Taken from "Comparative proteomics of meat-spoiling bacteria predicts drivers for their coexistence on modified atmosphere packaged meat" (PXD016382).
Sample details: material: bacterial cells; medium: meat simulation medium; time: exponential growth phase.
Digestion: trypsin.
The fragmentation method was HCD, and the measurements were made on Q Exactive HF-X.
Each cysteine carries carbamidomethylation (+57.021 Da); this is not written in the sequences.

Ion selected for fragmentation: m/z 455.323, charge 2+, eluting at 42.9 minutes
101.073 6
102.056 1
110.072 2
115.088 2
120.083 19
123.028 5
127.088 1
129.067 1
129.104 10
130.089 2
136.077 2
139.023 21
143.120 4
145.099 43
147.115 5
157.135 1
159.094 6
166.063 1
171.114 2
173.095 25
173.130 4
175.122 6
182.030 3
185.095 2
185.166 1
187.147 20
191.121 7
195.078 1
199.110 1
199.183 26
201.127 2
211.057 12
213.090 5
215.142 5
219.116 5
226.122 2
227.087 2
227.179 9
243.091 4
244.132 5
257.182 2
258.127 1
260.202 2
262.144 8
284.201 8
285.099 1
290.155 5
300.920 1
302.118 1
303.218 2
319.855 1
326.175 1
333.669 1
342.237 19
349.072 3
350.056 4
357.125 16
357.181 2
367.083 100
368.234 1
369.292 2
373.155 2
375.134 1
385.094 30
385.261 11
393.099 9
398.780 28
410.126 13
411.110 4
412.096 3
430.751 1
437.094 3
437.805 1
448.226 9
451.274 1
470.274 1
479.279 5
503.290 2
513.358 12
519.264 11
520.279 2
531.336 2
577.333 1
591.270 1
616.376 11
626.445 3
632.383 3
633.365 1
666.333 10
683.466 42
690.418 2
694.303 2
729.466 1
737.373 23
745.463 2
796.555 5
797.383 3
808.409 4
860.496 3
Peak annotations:
- y1, 175.12
- a2, 199.18
- b2, 227.18
- y4++, 257.18
- b3, 284.20
- y6++, 342.24
- y3-NH3, 368.23
- y3, 385.26
- y7++, 398.78
- y4, 513.36
- y5, 626.45
- y6, 683.47
- y7, 796.56
Proposed peptide: ILGIKPLR
Reliability: near certain, 99%
PTMs: none | Calculated monoisotopic mass: 908.6171 Da | Share of listed intensity explained: 23% | Bonds covered: 6 of 7 | Neutral mass: 908.631 Da | Stretches of unproven order: P6-L7
Likely interfering peptide: TAAFAWDK, charge 2, m/z 455.23; its peaks: y1 147.12, b2 173.10, b3 244.13, y2 262.14, y3 448.23, y4 519.26, y5 666.33, y6 737.37, y7 808.41